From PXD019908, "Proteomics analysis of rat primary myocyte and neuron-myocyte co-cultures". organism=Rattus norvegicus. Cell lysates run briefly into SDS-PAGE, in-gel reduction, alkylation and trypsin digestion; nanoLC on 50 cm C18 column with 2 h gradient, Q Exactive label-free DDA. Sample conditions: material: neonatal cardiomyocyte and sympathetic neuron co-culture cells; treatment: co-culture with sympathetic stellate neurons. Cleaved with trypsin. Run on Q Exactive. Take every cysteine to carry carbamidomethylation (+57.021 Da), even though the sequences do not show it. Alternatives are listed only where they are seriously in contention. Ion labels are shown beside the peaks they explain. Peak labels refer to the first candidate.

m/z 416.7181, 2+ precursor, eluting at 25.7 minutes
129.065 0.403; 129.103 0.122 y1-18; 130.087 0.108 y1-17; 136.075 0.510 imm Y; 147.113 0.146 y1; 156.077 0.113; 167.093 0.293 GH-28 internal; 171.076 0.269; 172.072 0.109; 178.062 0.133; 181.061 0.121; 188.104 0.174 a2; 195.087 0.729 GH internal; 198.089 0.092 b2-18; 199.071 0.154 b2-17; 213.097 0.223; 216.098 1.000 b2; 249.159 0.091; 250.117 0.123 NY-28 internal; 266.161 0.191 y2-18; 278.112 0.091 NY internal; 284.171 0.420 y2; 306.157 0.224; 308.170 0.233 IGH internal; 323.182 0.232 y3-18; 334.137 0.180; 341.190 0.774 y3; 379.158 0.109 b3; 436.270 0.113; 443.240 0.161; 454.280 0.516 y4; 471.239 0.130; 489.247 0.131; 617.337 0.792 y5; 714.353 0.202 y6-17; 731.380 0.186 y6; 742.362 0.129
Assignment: TNYIGHK - almost certain
PTMs: none; Formula: C37H57N11O11; Calculated mass: 831.4239 Da; Error: -2.7 ppm; Matched intensity: 74%; Cleavages seen: 6 of 6; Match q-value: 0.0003; Protein match: Thrombospondin-1 (Thbs1, A0A0G2JV24); Taxon: Rattus norvegicus; Precursor neutral mass: 831.422 Da; Order not shown by the fragments: none